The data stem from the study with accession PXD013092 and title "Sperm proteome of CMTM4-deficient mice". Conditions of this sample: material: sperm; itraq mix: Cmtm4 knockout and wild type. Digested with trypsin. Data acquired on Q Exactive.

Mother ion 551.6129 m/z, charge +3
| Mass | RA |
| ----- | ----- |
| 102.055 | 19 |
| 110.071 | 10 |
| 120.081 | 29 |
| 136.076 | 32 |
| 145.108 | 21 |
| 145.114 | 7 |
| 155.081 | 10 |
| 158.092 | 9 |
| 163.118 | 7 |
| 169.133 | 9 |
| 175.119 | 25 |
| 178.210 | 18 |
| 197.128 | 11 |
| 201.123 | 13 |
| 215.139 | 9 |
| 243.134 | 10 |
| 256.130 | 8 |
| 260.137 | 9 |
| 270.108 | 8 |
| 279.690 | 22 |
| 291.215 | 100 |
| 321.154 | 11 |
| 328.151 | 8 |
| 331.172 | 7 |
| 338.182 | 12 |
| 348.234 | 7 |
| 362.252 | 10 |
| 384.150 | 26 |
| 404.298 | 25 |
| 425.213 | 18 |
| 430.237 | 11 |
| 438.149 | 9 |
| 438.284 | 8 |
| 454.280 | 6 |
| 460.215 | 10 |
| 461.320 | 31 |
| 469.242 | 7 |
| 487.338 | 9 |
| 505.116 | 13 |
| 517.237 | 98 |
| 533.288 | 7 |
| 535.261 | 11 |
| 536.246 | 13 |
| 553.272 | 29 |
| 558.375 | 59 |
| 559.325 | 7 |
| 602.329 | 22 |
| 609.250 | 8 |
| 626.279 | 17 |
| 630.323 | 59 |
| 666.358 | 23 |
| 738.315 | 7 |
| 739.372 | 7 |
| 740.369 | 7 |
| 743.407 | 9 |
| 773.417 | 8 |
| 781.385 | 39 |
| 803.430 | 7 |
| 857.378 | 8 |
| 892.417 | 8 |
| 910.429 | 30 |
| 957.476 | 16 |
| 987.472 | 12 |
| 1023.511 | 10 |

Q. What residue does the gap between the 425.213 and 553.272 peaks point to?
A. A residue mass of 128.059, that of glutamine (Q), matches the observed gap of 128.059.

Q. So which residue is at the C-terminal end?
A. Arginine, i.e. R.

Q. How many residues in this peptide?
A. The peptide is 13 residues long.

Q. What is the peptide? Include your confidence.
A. (+144.10)-DAEGILEDLQSYR
ID confidence: high, 99%
Other possibilities: n/a

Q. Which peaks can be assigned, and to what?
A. 102.055 (imm E), 136.076 (imm Y), 145.108 (whole tag), 158.092 (y1-17), 175.119 (y1), 215.139 (int. LE-28), 243.134 (int. LE), 260.137 (b1), 321.154 (y2-17), 331.172 (b2), 338.182 (y2), 425.213 (y3), 460.215 (b3), 517.237 (b4), 535.261 (y4-18), 536.246 (y4-17), 553.272 (y4), 602.329 (a5), 630.323 (b5), 666.358 (y5), 743.407 (b6), 781.385 (y6), 892.417 (y7-18), 910.429 (y7), 987.472 (b8), 1023.511 (y8)

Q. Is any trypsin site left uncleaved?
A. Missed cleavages: none.

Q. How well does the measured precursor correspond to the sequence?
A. m/z calculated: 551.6131. Resulting error: -0.4 ppm.

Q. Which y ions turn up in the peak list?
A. y1, y2, y3, y4, y5, y6, y7 and y8.

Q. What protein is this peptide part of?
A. CYFIP-related Rac1 interactor B (Cyrib, Q921M7), residues 45 to 57.